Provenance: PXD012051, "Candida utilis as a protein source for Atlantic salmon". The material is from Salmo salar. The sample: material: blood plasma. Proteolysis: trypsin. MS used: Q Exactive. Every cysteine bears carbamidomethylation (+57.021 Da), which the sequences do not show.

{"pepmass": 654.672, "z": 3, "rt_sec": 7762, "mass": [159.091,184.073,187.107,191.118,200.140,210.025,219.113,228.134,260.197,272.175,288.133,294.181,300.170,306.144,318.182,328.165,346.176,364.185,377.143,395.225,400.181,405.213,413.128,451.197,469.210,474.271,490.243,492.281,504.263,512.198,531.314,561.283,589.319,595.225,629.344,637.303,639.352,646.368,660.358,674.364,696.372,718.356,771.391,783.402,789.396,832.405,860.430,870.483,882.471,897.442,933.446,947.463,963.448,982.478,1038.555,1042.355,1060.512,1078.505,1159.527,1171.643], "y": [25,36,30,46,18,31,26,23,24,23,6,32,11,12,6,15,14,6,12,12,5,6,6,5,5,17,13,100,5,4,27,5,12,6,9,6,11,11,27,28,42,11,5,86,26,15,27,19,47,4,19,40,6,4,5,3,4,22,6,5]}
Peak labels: 294.181 = y_2 +FK, 395.225 = y_3 +T, 492.281 = y_4 +P, 639.352 = y_5 +F, 696.372 = y_6 +G, 783.402 = y_7 +S, 882.471 = y_8 +V, 1038.555 = y_10 +GV, 219.113 = b_2 +AF, 306.144 = b_3 +S, 469.210 = b_4 +Y, 474.271 = y_4-H2O, 288.133 = b_3-H2O, 451.197 = b_4-H2O, 963.448 = b_9-H2O, 191.118 = a_2, 187.107 = internal-VS, 200.140 = internal-IN-CO, 228.134 = internal-IN, 328.165 = internal-FPT-H2O, 346.176 = internal-FPT, 364.185 = internal-SYI, 400.181 = internal-NLDG
Possible peptides:
1) AFSYINLDGVVSGFPTFK (99%)
PTMs: none | Chemical formula: C94H136N20O26 | Theoretical neutral mass: 1960.9935 Da | Share of listed intensity explained: 51% | Observed mass: 1960.994 Da | Residues the ladder does not order: A1-F2, I5-D8, G9-V10, F17-K18